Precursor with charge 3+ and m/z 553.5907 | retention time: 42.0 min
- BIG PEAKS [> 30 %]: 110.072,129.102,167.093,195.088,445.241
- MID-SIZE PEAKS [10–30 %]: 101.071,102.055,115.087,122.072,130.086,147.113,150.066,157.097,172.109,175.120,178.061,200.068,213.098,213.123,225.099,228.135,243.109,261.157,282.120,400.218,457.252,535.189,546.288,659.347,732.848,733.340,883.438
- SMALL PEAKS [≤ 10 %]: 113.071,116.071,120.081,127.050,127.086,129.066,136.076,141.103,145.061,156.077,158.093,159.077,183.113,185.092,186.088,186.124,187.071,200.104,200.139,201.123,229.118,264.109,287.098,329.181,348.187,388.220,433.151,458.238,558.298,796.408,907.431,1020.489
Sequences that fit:
- GHSGYHHSHTTPQGR (almost certain)
Mods: none
Precursor error: +2.7 ppm
Share of listed intensity explained: 39%
Backbone bonds with an ion: 9 of 14
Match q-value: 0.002
Protein match: Filaggrin (FLG, P20930)
Protein's organism: Homo sapiens
Precursor neutral mass: 1657.750 Da
Cleavage: one end was not made by the enzyme
What each peak is: y1 +R (175.120); y4 +PQG (457.252); y5 +T (558.298); y6 +T (659.347); y7 +H (796.408); y8 +S (883.438); y9 +H (1020.489); y13 2+ (732.848); b2 +GH (195.088); b3 +S (282.120); y1-NH3 (158.093); b3-H2O (264.109); a2 (167.093); imm Q (101.071); imm H (110.072); imm Y (136.076)

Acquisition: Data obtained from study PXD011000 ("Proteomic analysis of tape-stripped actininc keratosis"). Source organism: Homo sapiens. Conditions of this sample: material: skin stratum corneum (tape strip); clinical group: actinic keratosis lesion. The proteins were cleaved with trypsin. Fragmentation: HCD; instrument: Q Exactive.